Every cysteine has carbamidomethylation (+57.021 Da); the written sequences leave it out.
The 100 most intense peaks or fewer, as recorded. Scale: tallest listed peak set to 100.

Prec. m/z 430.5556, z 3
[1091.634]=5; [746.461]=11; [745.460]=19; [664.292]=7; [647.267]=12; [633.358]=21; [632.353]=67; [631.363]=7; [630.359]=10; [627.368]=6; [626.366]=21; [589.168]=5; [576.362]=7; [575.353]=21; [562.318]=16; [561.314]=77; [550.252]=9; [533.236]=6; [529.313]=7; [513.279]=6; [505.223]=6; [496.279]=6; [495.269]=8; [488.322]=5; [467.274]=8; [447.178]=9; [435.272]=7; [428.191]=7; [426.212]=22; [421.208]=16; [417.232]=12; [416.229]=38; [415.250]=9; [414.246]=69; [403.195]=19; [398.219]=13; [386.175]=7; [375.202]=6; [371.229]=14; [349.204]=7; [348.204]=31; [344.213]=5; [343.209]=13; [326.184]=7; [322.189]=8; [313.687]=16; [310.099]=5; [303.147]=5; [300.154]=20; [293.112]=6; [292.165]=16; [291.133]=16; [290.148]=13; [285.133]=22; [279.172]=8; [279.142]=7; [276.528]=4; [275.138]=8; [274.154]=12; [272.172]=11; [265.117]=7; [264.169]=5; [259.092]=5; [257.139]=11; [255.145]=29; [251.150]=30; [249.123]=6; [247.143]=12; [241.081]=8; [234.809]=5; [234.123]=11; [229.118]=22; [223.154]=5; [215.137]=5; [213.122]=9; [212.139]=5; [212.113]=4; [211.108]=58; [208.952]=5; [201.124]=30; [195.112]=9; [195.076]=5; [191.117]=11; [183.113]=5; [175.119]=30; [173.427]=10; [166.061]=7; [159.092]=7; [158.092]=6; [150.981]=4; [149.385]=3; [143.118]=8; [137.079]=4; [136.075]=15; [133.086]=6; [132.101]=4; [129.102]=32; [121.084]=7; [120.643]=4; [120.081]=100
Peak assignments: 120.081 -> imm F | 121.084 -> imm F 13C | 132.101 -> y1 | 136.075 -> imm Y | 137.079 -> imm Y 13C | 211.108 -> b3(2+) | 264.169 -> a2 | 274.154 -> b2-18 | 275.138 -> b2-17 | 279.172 -> y2 | 292.165 -> b2 | 313.687 -> y5(2+) | 348.204 -> internal PLH | 349.204 -> internal PLH 13C | 398.219 -> y3-18 | 403.195 -> b3-18 | 416.229 -> y3 | 417.232 -> y3 13C | 421.208 -> b3 | 495.269 -> internal PLHF | 529.313 -> y4 | 550.252 -> b4 | 626.366 -> y5 | 627.368 -> y5 13C | 647.267 -> b5-17 | 664.292 -> b5
Leading candidate: KYEENPLHFL
Conf.: 0.99
Mods: none
Elemental formula: C61H88N14O17
Theoretical neutral mass: 1288.6452 Da
Precursor mass error: -0.2 ppm
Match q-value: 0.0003
Protein's organism: Homo sapiens
Residues the ladder does not order: K1-Y2

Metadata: The sample was prepared from Homo sapiens. Peptides were generated by digestion with trypsin. Setup: Orbitrap Fusion, HCD.